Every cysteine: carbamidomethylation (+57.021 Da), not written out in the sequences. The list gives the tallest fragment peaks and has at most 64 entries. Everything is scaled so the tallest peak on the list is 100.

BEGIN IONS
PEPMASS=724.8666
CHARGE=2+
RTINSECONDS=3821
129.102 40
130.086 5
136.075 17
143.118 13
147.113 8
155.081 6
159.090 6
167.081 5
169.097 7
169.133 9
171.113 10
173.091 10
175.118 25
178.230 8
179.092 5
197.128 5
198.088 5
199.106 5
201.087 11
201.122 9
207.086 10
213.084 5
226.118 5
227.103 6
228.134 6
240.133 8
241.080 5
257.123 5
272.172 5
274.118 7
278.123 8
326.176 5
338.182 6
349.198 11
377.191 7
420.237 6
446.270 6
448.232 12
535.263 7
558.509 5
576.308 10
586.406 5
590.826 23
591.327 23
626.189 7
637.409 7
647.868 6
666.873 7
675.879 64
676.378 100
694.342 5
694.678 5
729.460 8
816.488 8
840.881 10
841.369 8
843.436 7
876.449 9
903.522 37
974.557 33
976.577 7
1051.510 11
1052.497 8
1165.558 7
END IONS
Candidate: GIS(+79.97)HASSAIVSLAR (very strong)
PTMs: phosphorylation on S3 | Formula: C58H102N19O22P | Monoisotopic mass: 1447.7184 Da | Mass error: +0.1 ppm | Matched intensity: 51% | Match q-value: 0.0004 | Species: Mus musculus | Order not shown by the fragments: G1-I2, S3-H4, A8-V10, S11-A13
Explained peaks: a2+ = 143.118; b2+ = 171.113; y1+ = 175.118; b3-H3PO4+ = 240.133; b4-H3PO4+ = 377.191; y4+ = 446.270; b5-H3PO4+ = 448.232; b6-H3PO4+ = 535.263; y12-H3PO4++ = 590.826; y12-H3PO4++ M+1 = 591.327; parent-H3PO4++ = 675.879; parent-H3PO4++ M+1 = 676.378; y7+ = 729.460; y8+ = 816.488; y9+ = 903.522; y10+ = 974.557

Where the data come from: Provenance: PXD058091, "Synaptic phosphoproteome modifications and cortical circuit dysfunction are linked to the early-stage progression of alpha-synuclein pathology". Taxon: Mus musculus. Sample conditions: strain: C57; material: sensorimotor cortex homogenate; treatment: alpha-synuclein preformed fibrils; time: 3 months post-injection; extract: phosphopeptide enrichment (PolyMAC). The sample was digested using trypsin. For these measurements the instrument was Orbitrap Fusion Lumos and fragmentation was done by HCD.